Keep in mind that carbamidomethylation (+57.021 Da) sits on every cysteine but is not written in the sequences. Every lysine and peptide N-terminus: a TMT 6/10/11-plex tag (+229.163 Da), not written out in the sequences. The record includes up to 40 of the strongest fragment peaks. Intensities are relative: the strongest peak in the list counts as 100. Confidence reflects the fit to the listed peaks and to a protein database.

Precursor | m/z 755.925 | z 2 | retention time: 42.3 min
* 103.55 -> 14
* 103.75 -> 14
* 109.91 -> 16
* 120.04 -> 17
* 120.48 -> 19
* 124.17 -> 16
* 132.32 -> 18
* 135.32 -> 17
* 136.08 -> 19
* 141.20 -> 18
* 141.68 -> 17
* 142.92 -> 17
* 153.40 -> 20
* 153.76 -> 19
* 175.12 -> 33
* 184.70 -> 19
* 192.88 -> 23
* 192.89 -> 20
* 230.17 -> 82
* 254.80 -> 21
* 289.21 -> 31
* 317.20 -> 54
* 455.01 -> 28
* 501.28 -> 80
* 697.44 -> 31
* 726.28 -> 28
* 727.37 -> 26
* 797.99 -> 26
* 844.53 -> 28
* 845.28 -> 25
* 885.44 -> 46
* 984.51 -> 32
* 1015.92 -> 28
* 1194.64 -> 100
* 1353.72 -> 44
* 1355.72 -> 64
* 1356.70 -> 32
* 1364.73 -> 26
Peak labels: 175.12 is y1; 230.17 is intact tag; 289.21 is a1; 317.20 is b1; 501.28 is y5; 697.44 is b5; 727.37 is y7; 885.44 is y9; 984.51 is y10; 1194.64 is y12
Sequence: SPLVASPEPASAR (confidence 99%)
Mods: only the fixed ones
Formula: C63[13C]4H112N17[15N]O21
Explained intensity: 44%
Bonds covered: 7 of 12
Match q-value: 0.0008
Neutral mass: 1509.835 Da
Order taken from the database: P2-L3, P7-E8, P9-A12

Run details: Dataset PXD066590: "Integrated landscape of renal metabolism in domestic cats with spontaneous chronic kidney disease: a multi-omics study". Derived from Felis catus. Recorded for this sample: material: kidney cortex. Proteins were proteolysed with trypsin. Recorded on Orbitrap Fusion Lumos.